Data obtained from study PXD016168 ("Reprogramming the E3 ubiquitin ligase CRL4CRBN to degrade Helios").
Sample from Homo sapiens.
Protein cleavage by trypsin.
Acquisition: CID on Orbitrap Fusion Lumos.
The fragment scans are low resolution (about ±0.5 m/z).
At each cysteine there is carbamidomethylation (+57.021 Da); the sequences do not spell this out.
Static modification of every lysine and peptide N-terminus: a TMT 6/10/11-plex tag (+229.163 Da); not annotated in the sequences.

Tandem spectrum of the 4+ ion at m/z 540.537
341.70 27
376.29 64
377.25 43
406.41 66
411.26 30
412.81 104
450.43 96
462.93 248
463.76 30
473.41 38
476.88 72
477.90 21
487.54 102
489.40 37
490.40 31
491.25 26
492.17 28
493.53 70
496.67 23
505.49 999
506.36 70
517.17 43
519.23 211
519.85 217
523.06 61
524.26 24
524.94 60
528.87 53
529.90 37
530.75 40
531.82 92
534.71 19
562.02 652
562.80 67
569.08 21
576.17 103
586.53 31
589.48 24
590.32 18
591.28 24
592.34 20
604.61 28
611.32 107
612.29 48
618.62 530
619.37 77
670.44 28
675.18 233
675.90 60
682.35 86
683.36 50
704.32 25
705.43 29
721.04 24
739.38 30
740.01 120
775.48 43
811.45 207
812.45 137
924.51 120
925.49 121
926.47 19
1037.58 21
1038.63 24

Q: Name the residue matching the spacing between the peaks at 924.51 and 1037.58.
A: Measured gap 113.07 versus residue mass 113.08: a match to leucine or isoleucine (L/I).

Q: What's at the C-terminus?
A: It is arginine (R).

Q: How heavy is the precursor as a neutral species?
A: The expression (m/z − 1.00728) × 4 evaluates to 2158.119 Da.

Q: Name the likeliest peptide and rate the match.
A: FYAAEIILGLEHM(+15.99)HNR (confidence 99%)

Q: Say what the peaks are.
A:
505.49  y8(2+)
562.02  y9(2+) +L
618.62  y10(2+) +I
412.81  y10(3+)
675.18  y11(2+) +I
450.43  y11(3+)
739.38  y12(2+) +E
611.32  b3 +FYA
682.35  b4 +A
811.45  b5 +E
924.51  b6 +I
462.93  b6(2+)
1037.58  b7 +I
576.17  b8(2+) +L
612.29  b3+i
683.36  b4+i
812.45  b5+i

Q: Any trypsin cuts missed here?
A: No site was missed.